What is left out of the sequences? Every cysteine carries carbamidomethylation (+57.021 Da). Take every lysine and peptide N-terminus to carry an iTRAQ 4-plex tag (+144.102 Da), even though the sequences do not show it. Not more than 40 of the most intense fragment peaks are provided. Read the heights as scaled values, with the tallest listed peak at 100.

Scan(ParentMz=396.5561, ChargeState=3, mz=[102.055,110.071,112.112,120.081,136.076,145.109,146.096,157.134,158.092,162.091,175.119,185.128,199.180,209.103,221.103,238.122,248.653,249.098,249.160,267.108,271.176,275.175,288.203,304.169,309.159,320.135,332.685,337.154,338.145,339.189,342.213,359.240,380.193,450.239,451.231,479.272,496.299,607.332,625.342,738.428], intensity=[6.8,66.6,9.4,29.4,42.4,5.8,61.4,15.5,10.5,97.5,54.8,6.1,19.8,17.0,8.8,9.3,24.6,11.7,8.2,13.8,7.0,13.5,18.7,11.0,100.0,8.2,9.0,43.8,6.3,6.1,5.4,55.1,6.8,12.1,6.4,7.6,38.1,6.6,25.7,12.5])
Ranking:
* GFTLSSYLR 0.98
Mods: only the fixed ones | Molecular formula: C52[13C]3H86N13[15N]O15 | Calculated mass: 1186.6468 Da | Bonds covered: 4 of 8 | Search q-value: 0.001 | Protein: Zinc finger protein 955B (Zfp955b, L7N232) | Species: Mus musculus | Measured neutral mass: 1186.646 Da | Residues the ladder does not order: G1-T3, S5-Y7
Peak annotations:
imm F: 120.081
imm Y: 136.076
whole tag: 145.109
y1-NH3: 158.092
y1: 175.119
y2-NH3: 271.176
y2: 288.203
y5-H2O++: 304.169
b3: 450.239
y5-H2O: 607.332
y5: 625.342
y6: 738.428

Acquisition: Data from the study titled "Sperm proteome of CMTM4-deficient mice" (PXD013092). The analysed material came from Mus musculus. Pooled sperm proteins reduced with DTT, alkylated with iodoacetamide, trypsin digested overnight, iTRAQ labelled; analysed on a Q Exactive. Sample conditions: material: sperm; itraq mix: Cmtm4 knockout and wild type. Digestion of the proteins employed trypsin. Mass spectrometer used: Q Exactive.